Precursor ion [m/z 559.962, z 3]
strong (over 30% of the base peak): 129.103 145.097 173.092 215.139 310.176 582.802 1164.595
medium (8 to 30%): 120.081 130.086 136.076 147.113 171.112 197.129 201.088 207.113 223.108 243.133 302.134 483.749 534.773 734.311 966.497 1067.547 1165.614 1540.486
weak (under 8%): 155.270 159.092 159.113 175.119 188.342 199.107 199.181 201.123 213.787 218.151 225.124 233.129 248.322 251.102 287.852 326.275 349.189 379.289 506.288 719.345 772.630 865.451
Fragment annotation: 147.113: y1, 218.151: y2, 349.189: y3, 865.451: y8, 966.497: y9, 483.749: y9++, 1067.547: y10, 1164.595: y11, 582.802: y11++, 173.092: b2, 302.134: b3, 129.103: y1-H2O, 130.086: y1-NH3, 201.123: y2-NH3, 145.097: a2, 171.112: int. PT-CO, 197.129: int. VP, 199.107: int. PT, 201.088: int. AE, 215.139: int. EI-CO, 225.124: int. EI-H2O, 243.133: int. EI
Top hit: TAEIVPTTSSKVDMAK [99%]
Mods: none | Calculated monoisotopic mass: 1676.8655 Da | Share of listed intensity explained: 71% | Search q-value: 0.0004 | Protein match: Calpastatin (cast, A0ABM3DQ87) | Organism: Salmo salar | Order taken from the database: T1-A2, I4-V5, S9-D13

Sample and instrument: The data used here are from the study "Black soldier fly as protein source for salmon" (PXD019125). Source organism: Salmo salar. Sample conditions: material: skin mucus; time: 7 weeks of feeding. The proteins underwent trypsin digestion. The instrument in this experiment was Q Exactive; ions were fragmented by HCD.